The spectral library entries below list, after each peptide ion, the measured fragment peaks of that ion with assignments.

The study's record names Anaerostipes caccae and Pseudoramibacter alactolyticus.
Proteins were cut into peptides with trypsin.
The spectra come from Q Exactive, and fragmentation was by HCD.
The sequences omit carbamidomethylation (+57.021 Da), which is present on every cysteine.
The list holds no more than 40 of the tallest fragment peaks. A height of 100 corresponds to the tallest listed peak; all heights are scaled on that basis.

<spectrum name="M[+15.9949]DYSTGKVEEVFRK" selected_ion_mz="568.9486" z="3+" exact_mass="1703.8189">
<mz_array>807.436 876.430 640.355 129.102 233.165 120.081 906.502 875.430 343.235 136.076 678.396 596.840 721.885 549.351 779.399 186.124 775.381 263.070 774.378 450.283 147.113 546.315 261.160 547.616 729.886 1091.621 247.075 1023.501 503.250 426.134 679.355 474.275 787.398 778.410 784.393 453.757 334.141 219.080 217.064 130.086</mz_array>
<intensity_array>100 96 93 90 88 85 80 70 62 57 53 41 39 35 35 33 32 32 31 30 28 27 27 26 25 25 24 23 23 21 20 20 20 19 19 19 17 17 16 16</intensity_array>
<ion>"y6" "" "y11^2" "y1-18" "" "imm F" "y7" "" "" "imm Y" "y5" "y10^2" "y12^2" "y4" "y13^2" "int. GK" "" "b2" "" "y3" "y1" "y9^2" "" "precursor-64^3" "" "y9" "" "" "" "b3" "" "" "" "" "" "y7^2" "" "" "" "y1-17"</ion>
</spectrum>
Probability correct: 99%

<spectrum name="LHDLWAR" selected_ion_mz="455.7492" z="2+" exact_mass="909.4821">
<mz_array>399.206 660.347 86.097 110.072 251.150 120.081 545.319 166.061 72.081 129.103 70.066 175.119 234.123 223.155 84.081 185.165 253.094 102.055 178.134 366.176 136.076 239.089 159.092 432.235 438.229 84.045 147.113 544.786 415.203 246.156 348.165 158.093 244.166 609.305 138.066 181.108 112.087 600.305 173.092 797.400</mz_array>
<intensity_array>100 89 89 87 46 41 40 39 39 28 27 26 26 24 20 19 16 15 14 13 11 11 11 10 9 9 8 8 6 6 5 5 5 5 5 5 4 4 4 4</intensity_array>
<ion>"y6^2" "y5" "imm L/I" "imm H" "b2" "" "y4" "" "" "" "" "y1" "" "a2" "" "" "int. HD" "" "" "b3" "" "" "imm W" "y3" "" "" "" "" "" "y2" "b3-18" "y1-17" "" "" "" "" "imm R-17" "" "" "y6"</ion>
</spectrum>
Probability correct: 99%